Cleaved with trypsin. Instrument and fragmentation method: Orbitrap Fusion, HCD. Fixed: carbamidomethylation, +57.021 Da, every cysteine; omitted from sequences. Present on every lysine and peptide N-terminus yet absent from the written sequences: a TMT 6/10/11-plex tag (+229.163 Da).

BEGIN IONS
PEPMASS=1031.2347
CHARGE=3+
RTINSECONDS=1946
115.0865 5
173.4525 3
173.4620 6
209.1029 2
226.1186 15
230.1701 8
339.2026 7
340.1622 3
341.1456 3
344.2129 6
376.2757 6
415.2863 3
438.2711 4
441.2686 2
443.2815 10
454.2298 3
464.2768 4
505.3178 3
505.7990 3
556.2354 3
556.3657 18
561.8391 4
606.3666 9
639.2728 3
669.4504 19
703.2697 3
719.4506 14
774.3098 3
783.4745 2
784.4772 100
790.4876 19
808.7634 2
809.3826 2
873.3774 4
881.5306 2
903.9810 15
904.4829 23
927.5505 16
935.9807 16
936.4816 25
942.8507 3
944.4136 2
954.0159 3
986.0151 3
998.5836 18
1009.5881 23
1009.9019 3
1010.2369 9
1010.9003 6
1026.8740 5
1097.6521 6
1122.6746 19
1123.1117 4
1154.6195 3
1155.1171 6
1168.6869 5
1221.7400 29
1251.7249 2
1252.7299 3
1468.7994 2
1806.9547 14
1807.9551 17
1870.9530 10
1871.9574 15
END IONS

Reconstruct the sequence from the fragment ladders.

The 3+ precursor ion, m/z 1031.2347, has neutral mass 3090.682 Da.

y series, C-terminal residue first, counted from water plus a proton (19.018):
y1 376.2757: +357.2579 = K(+229.16)
y2 505.3178: +129.0421 = E
y3 606.3666: +101.0488 = T
y4 719.4506: +113.0840 = L/I
y5 790.4876: +71.0370 = A
y6 927.5505: +137.0629 = H
y7 998.5836: +71.0331 = A
y8 1097.6521: +99.0685 = V
y9 1168.6869: +71.0348 = A
y(n) 1870.9530: +702.2661 = an unread stretch
Delta mass, final y ion to intact peptide (MH+): 1220.74 = an unread stretch

Here is the b series, read from the N-terminus and starting from a proton (1.007):
b1 344.2129: +343.2056 = N with the terminal +229.16
b2 443.2815: +99.0686 = V
b3 556.3657: +113.0842 = L/I
b4 669.4504: +113.0847 = L/I
b5 784.4772: +115.0268 = D
b6 881.5306: +97.0534 = P
b7 1009.5881: +128.0575 = Q
b8 1122.6746: +113.0865 = L/I
b9 1221.7400: +99.0654 = V

Partial sequence: NVLLDPQLV{702.2661}AVAHALTEK. L = Leu or Ile.

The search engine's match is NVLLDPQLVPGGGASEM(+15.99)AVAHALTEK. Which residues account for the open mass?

PGGGASEM(+15.99) weighs 702.264, for the gap of 702.2661.
Its calculated mass is 3090.679 Da, and the precursor gives 3090.682.

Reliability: 98%
Explained peaks: y_1 = 376.2757, y_2 = 505.3178, y_3 = 606.3666, y_4 = 719.4506, y_5 = 790.4876, y_6 = 927.5505, y_6++ = 464.2768, y_7 = 998.5836, y_8 = 1097.6521, y_9 = 1168.6869, y_17 = 1870.9530, y_17++ = 935.9807, y_21++ = 1154.6195, b_1 = 344.2129, b_2 = 443.2815, b_3 = 556.3657, b_4 = 669.4504, b_5 = 784.4772, b_6 = 881.5306, b_7 = 1009.5881, b_8 = 1122.6746, b_9 = 1221.7400, y_10-CH4SO = 1251.7249, y_17-CH4SO = 1806.9547, y_17-CH4SO++ = 903.9810, a_2 = 415.2863, prec-CH4SO+++ = 1009.9019, internal AH = 209.1029, internal PQ = 226.1186, internal PQL = 339.2026, internal PGGGA = 340.1622, internal DPQ = 341.1456, internal PQLV = 438.2711, internal VLLD = 441.2686, internal LDPQ = 454.2298, tag ion = 230.1701, y_17-CH4SO++ 13C = 904.4829, y_17++ 13C = 936.4816, y_21++ 13C = 1155.1171, y_10-CH4SO 13C = 1252.7299, y_17-CH4SO 13C = 1807.9551, y_17 13C = 1871.9574